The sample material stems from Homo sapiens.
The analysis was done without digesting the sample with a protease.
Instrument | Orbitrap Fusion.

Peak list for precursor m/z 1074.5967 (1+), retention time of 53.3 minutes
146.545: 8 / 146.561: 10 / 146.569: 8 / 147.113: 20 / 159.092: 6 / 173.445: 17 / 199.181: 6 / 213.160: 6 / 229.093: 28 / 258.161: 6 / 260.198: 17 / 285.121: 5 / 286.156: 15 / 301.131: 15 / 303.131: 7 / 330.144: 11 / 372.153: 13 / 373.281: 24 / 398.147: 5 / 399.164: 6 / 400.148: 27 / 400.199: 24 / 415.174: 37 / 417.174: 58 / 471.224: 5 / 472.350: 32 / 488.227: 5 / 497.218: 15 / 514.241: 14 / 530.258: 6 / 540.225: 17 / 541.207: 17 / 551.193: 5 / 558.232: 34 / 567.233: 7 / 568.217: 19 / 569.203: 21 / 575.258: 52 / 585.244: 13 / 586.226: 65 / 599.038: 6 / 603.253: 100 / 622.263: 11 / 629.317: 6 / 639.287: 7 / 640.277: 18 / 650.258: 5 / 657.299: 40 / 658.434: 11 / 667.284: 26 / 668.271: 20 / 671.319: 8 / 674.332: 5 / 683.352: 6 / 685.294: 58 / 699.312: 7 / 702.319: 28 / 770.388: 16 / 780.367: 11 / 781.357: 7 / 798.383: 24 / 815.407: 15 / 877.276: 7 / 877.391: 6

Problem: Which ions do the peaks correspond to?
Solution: y(1) +K at 147.113, y(2) +I at 260.198, y(3) +L at 373.281, y(4) +V at 472.350, y(5) +W at 658.434, b(3) +STN at 303.131, b(4) +N at 417.174, b(5) +W at 603.253, b(6) +V at 702.319, b(7) +L at 815.407, b(4)-H2O at 399.164, b(4)-NH3 at 400.148, b(5)-H2O at 585.244, b(5)-NH3 at 586.226, b(6)-NH3 at 685.294, b(7)-NH3 at 798.383, a(5) at 575.258, a(6) at 674.332, internal-VL at 213.160, internal-NN at 229.093, internal-WV-CO at 258.161, internal-WV at 286.156, internal-NW at 301.131, internal-TNN at 330.144, internal-NWV at 400.199, internal-NNW at 415.174, internal-NNWV at 514.241, imm(W) at 159.092

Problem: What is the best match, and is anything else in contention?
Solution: STNNWVLIK
Estimated confidence: near certain

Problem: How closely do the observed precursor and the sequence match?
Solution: Against the calculated m/z of 1074.5942, the error is +2.3 ppm.

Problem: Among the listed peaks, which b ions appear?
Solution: b3, b4, b5, b6 and b7.

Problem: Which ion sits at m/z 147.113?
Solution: mz=147.113; ion=y(1); description=the last residue (K), charge 1+

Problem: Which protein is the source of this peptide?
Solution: AP-3 complex subunit delta-1 (AP3D1, O14617), residues 232 to 240.